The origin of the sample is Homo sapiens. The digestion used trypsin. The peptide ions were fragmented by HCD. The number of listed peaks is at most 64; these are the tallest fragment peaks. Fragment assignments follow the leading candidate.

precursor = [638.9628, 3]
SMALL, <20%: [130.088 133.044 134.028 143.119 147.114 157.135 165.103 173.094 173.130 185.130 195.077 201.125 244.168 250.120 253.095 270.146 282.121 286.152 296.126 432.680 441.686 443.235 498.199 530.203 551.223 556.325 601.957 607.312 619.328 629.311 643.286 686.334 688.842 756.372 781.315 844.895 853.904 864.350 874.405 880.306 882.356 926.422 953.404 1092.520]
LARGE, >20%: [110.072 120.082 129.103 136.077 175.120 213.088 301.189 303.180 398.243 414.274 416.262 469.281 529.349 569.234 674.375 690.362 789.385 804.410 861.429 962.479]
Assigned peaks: y_7 (861.429), y_3 (416.262), b_6 (569.234), y_1 (175.120), y_8 (962.479), immonium H (110.072), y_2 (303.180), y_6 (804.410), y_4 (529.349), b_9^2 (441.686), b_9-H2O^2 (432.680), immonium C(cam) (133.044), b_6-H2O (551.223), b_8 (781.315), b_5 (498.199), b_9-H2O (864.350), b_3 (282.121), b_10 (953.404), b_9 (882.356), y_2-NH3 (286.152)
Likeliest peptide: GSHTDAPDTATGN(deam)C(cam)LLQR
How sure: 99%
Other contenders: none close
Formula: C76H123N25O31S
Calculated monoisotopic mass: 1913.8538 Da
Error: +6.7 ppm
Intensity explained: 33%
Protein: Rabankyrin-5 (ANKFY1, Q9P2R3)
Position in protein: 447-464